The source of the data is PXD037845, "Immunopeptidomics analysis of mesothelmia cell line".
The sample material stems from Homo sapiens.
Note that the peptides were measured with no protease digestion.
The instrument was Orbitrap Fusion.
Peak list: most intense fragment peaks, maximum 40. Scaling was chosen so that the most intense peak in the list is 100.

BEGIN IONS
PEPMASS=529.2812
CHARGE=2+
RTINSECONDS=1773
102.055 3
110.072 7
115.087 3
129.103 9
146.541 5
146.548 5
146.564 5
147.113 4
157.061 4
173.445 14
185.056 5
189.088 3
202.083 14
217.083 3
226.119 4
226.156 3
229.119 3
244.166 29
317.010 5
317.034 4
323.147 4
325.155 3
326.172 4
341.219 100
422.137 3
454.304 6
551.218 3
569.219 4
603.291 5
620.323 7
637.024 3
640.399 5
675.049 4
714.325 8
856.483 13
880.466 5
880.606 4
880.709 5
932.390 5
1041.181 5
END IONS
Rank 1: SNTDSVLPPK (confidence 0.99)
Modifications: none
Molecular formula: C45H76N12O17
Calculated monoisotopic mass: 1056.5451 Da
From protein: Tyrosyl-DNA phosphodiesterase 1 (TDP1, Q9NUW8)
Residues: 66-75
Observed mass: 1056.548 Da
Assignments:
y1+ +K: 147.113
y2+ +P: 244.166
y3+ +P: 341.219
y4+ +L: 454.304
y6+ +SV: 640.399
y8+ +TD: 856.483
b2+ +SN: 202.083
y1-H2O+: 129.103
y2-H2O+: 226.156
b2-NH3+: 185.056
int(TD-CO): 189.088
int(TD): 217.083